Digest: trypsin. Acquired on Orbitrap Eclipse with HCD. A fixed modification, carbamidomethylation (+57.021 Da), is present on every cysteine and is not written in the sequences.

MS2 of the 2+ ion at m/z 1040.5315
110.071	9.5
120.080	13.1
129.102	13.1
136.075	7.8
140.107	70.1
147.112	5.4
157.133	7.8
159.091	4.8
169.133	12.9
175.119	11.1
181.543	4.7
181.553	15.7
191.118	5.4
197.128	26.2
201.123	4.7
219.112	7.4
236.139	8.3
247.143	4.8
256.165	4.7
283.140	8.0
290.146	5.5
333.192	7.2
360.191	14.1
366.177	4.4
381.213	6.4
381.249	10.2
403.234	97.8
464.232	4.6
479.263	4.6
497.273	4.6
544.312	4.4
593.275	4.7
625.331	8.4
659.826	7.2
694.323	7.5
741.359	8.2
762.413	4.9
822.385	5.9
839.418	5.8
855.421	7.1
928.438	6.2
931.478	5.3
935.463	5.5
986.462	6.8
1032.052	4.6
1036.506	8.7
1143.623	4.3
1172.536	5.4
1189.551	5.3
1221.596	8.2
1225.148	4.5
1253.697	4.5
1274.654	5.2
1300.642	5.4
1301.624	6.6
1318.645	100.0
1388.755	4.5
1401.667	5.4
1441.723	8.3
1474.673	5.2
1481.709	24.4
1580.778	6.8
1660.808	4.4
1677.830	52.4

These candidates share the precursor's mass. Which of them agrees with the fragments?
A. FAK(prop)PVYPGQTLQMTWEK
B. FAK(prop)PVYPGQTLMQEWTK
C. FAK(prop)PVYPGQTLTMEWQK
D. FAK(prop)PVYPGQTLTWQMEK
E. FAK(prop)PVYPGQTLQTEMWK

Candidate E.

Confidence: good
Fragment annotation: 120.080 is imm. F, 129.102 is y1-H2O, 136.075 is imm. Y, 147.112 is y1, 159.091 is imm. W, 169.133 is internal PV-CO, 191.118 is a2, 197.128 is internal PV, 219.112 is b2, 256.165 is internal AK(prop), 283.140 is internal PGQ, 333.192 is y2, 360.191 is internal PVY, 381.249 is internal K(prop)PV, 403.234 is b3, 464.232 is y3, 497.273 is internal PGQTL, 544.312 is internal K(prop)PVY, 593.275 is y4, 625.331 is internal PGQTLQ, 659.826 is y11^2+, 694.323 is y5, 741.359 is y12^2+, 762.413 is b6, 822.385 is y6, 839.418 is y14^2+, 931.478 is y15^2+, 935.463 is y7, 1036.506 is y8, 1221.596 is y10, 1300.642 is y11-H2O, 1301.624 is y11-NH3, 1318.645 is y11, 1481.709 is y12, 1580.778 is y13, 1660.808 is y14-NH3, 1677.830 is y14